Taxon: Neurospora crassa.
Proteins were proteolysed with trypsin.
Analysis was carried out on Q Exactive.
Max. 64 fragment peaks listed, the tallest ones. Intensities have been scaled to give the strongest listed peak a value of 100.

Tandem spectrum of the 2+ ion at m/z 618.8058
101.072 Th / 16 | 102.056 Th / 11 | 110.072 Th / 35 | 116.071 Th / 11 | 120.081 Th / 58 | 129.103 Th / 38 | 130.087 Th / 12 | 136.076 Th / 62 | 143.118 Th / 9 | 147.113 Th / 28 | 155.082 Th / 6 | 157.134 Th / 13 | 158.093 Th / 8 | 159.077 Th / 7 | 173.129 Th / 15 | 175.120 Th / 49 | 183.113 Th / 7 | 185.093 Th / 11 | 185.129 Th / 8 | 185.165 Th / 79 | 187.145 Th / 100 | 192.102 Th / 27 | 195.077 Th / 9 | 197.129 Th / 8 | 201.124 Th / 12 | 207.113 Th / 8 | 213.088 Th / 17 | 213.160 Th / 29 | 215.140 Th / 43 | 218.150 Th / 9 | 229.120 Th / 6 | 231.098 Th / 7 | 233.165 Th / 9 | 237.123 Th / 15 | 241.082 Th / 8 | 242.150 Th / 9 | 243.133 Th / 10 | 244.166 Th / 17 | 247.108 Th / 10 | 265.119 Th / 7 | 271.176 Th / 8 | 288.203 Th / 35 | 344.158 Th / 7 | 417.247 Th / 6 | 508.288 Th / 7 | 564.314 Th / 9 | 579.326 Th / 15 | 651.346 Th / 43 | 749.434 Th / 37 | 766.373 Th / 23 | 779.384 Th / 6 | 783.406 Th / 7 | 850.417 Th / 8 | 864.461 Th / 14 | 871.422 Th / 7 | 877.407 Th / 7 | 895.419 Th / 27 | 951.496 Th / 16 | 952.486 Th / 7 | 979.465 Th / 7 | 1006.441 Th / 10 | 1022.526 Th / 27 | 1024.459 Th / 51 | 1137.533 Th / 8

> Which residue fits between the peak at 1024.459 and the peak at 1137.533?
The gap is 113.074, which matches leucine or isoleucine (L/I), residue mass 113.084.

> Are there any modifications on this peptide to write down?
No.

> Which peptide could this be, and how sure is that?
VLEEDSFEIR 0.99

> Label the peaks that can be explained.
mz,ion
175.12,y1 +R
288.20,y2 +I
417.25,y3 +E
564.31,y4 +F
651.35,y5 +S
766.37,y6 +D
895.42,y7 +E
1024.46,y8 +E
1137.53,y9 +L
213.16,b2 +VL
158.09,y1-NH3
271.18,y2-NH3
877.41,y7-H2O
1006.44,y8-H2O
185.17,a2
102.06,E immonium
120.08,F immonium

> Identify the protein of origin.
Probable aspartic-type endopeptidase OPSB (NCU03168, Q7SEW4), residues 121 to 130.

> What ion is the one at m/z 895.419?
The signal at m/z 895.419 is annotated y7: the last 7 residues (EDSFEIR), charge 1+.

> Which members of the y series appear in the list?
y1, y2, y3, y4, y5, y6, y7, y8 and y9.